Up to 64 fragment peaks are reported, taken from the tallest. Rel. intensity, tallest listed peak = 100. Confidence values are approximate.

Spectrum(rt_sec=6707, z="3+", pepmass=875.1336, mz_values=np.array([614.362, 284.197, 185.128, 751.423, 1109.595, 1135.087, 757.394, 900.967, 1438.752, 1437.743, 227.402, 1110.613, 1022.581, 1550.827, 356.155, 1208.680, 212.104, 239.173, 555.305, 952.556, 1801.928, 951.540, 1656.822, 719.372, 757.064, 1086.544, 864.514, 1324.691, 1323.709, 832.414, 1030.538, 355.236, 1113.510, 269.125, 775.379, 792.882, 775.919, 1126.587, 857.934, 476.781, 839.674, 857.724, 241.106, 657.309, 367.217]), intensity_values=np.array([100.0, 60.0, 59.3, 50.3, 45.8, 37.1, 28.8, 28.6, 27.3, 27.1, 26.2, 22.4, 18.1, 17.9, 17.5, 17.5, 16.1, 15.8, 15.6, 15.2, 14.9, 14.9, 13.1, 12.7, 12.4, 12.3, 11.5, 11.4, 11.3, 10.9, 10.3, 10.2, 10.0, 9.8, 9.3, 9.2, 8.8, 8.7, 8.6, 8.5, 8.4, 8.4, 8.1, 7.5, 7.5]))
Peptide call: LAVAPNGSISYINDVSASIHPITQR, 0.99
PTMs: none
Elemental formula: C115H187N33O37
Theoretical neutral mass: 2622.3766 Da
Precursor error: +0.9 ppm
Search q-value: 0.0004
Taxon: Streptococcus pneumoniae
Observed mass: 2622.379 Da
Order taken from the database: L1-A2, N6-I9, S10-Y11, P21-R25
Peak assignments: y5+ (614.362); b3+ (284.197); b2+ (185.128); y6+ (751.423); y10+ (1109.595); y21++ (1135.087); y16++ (900.967); y13+ isotope (1438.752); y13+ (1437.743); y9+ (1022.581); y14+ (1550.827); int. PNGS (356.155); y11+ (1208.680); int. PN (212.104); y10++ (555.305); y8+ (951.540); y13++ (719.372); y20++ (1086.544); y7+ (864.514); y12+ (1323.709); b4+ (355.236); int. PNG (269.125); y14++ (775.919); y21-NH3++ (1126.587)

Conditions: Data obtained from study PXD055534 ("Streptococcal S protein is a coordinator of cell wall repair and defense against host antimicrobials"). Material from Streptococcus pneumoniae D39 was analysed. Cells grown in C+Y to OD600 0.2, detergent lysis and sonication, GFP-Trap pull-down; on-bead miST digestion (deoxycholate, chloroacetamide, Trypsin/LysC), SCX desalting; LC-MS/MS on Orbitrap Exploris 480. Recorded for this sample: strain: D39; material: cell lysate; medium: C+Y medium; time: exponential phase (OD600 0.2); extract: GFP-Trap pull-down. For digestion, trypsin was used. For these measurements the instrument was Orbitrap Exploris 480.